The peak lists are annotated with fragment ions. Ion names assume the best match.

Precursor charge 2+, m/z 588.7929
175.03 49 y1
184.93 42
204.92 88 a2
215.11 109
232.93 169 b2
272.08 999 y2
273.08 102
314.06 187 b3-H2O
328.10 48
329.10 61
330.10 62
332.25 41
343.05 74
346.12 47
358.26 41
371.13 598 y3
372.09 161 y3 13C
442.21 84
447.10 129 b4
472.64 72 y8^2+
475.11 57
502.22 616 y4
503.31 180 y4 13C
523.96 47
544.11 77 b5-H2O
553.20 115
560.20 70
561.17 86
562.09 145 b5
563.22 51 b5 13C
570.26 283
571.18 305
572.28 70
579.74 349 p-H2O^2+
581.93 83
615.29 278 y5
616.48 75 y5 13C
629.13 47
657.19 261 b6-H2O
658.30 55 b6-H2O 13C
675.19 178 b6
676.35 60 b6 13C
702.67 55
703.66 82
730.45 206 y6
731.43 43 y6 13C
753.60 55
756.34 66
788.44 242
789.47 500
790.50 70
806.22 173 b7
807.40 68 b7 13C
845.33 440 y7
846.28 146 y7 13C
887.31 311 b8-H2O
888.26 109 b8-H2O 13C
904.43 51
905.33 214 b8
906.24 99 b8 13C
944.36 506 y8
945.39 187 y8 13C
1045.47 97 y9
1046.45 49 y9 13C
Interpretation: MTVDDIMVPR
Chance of being right: 0.99
Competing matches: n/a
Modified residues: none
Elemental formula: C49H85N13O16S2
Calculated monoisotopic mass: 1175.5679 Da
Explained intensity: 71%
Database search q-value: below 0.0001
From protein: UPF0053 inner membrane protein YfjD (yfjD, P37908)
Location: 202-211
Organism: Escherichia coli
Observed mass: 1175.571 Da
Order not shown by the fragments: none

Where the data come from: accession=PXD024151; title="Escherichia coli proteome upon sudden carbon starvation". The origin of the sample is Escherichia coli. Sample details: material: cells. Digestion of the proteins employed trypsin. MS instrument: LTQ Orbitrap Elite | fragmentation: CID. Expect fragment mass errors of up to 0.5 m/z.